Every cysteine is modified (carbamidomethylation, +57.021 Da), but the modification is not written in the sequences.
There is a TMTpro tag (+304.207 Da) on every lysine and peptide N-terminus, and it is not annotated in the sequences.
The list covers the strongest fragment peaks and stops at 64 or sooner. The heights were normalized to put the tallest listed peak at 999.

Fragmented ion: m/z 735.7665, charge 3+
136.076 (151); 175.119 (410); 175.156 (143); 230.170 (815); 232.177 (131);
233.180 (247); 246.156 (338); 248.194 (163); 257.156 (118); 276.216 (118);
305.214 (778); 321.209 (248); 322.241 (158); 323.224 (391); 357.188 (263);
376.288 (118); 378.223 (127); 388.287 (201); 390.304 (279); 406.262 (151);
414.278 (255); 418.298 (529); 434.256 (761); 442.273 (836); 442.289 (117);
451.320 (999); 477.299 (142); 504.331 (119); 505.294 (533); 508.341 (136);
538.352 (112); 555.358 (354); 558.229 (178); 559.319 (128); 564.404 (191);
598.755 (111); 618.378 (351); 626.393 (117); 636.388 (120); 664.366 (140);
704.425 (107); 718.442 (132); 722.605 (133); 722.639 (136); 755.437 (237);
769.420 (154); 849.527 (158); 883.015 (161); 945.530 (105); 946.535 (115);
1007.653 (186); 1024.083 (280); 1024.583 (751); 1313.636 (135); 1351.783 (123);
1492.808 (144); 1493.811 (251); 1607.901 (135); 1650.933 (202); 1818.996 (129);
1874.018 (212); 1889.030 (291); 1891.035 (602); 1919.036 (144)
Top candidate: HIAEVSQEVTRSLK
Est. probability: 99%
Modifications: only the fixed ones
Calculated mass: 2204.2774 Da
Precursor error: +0.1 ppm
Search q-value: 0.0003
Protein's organism: Rattus norvegicus
Order not fixed by the main ion series: S6-E8, V9-S12
Marked peaks: 305.214 intact tag, 378.223 b4(2+), 414.278 a1, 442.273 b1, 451.320 y1, 504.331 y6(2+), 555.358 b2, 564.404 y2, 626.393 b3, 755.437 b4, 769.420 b11-NH3(2+), 1007.653 y6, 1351.783 y9, 1650.933 y12

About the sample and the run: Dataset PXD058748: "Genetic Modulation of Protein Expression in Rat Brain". The material is from Rattus norvegicus. The sample: material: whole brain. Digestion was done with trypsin. The peptide ions were fragmented by HCD; the mass spectrometer was Orbitrap Fusion.